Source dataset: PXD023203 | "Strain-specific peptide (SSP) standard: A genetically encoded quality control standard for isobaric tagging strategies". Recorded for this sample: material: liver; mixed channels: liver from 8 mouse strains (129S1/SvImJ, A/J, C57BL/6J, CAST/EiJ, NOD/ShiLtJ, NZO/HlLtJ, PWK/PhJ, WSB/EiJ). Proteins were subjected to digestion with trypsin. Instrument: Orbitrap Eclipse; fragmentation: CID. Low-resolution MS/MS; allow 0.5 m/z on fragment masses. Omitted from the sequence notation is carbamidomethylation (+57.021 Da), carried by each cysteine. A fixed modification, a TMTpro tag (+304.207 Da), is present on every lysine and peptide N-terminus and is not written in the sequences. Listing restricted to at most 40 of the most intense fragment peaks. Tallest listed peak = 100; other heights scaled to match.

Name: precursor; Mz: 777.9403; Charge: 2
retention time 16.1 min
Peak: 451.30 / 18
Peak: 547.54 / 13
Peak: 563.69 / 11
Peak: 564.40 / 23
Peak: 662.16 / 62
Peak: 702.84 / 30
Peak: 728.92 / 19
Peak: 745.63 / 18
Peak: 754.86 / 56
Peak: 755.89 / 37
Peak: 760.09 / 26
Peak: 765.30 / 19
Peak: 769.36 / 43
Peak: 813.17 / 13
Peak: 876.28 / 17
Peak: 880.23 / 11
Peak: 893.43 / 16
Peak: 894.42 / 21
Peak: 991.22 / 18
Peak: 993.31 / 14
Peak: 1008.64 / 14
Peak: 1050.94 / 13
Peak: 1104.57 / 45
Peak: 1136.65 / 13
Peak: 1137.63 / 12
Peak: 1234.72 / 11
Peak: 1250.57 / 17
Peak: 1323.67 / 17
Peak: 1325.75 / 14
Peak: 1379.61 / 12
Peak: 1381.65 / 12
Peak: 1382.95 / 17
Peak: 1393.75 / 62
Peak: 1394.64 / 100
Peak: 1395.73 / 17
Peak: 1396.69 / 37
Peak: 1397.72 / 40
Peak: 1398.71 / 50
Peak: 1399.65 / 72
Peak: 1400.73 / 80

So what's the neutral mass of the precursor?
1553.866 Da; that is (m/z − 1.00728) times 2.

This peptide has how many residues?
Length: 8 residues.

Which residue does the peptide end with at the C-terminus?
Lysine (K)

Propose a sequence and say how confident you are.
NQDQSNLK 0.99

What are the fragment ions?
b3 662.16
b7 1104.57
y2 564.40
y4 765.30
y1 451.30
b6 991.22
y5 893.43
y6 1008.64
y7 1136.65

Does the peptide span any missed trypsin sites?
None present.

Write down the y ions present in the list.
y1, y2, y4, y5, y6 and y7.

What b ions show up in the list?
b3, b6 and b7.

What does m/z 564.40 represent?
m/z 564.40: y2, the last 2 residues (LK), charge 1+.